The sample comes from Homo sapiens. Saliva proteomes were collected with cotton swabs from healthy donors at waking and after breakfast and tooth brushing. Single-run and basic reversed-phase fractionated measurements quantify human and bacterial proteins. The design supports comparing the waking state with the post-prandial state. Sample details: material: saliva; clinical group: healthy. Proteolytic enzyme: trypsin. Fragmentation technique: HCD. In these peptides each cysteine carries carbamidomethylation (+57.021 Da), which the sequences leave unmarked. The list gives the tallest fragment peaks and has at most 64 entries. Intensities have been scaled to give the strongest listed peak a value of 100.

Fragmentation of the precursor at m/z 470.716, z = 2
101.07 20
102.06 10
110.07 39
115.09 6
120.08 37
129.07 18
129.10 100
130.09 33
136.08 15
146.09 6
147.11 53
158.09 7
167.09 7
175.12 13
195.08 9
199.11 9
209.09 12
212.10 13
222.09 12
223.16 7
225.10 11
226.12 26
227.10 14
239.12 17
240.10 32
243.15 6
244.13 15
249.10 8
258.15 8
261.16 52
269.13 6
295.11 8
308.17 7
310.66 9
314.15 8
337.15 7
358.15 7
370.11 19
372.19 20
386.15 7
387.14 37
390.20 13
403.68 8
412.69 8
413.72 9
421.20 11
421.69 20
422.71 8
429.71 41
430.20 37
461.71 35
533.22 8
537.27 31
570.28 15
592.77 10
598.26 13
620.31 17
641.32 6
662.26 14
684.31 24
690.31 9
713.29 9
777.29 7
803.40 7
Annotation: a1 = 101.07; imm. E = 102.06; imm. F = 120.08; y1-H2O = 129.10; y1-NH3 = 130.09; y1 = 147.11; b2-H2O = 239.12; b2-NH3 = 240.10; y2-H2O = 243.15; y2-NH3 = 244.13; y2 = 261.16; M[+15.9949]F internal = 295.11; y3-H2O = 372.19; b3-H2O = 386.15; b3-NH3 = 387.14; y3 = 390.20; precursor-H2O(2+) = 461.71; b4-H2O = 533.22; y4 = 537.27; y5-CH4SO = 620.31; b5-H2O = 662.26; y5 = 684.31; b6-NH3 = 777.29
Top hit: QQM[+15.9949]FENK
Conf.: very high, 99%
Bonds covered: 5 of 6
Source protein: STE20-like serine/threonine-protein kinase (SLK, Q9H2G2)
Position in protein: 478-484
Protein's organism: Homo sapiens
Neutral mass: 939.417 Da
Residues the ladder does not order: none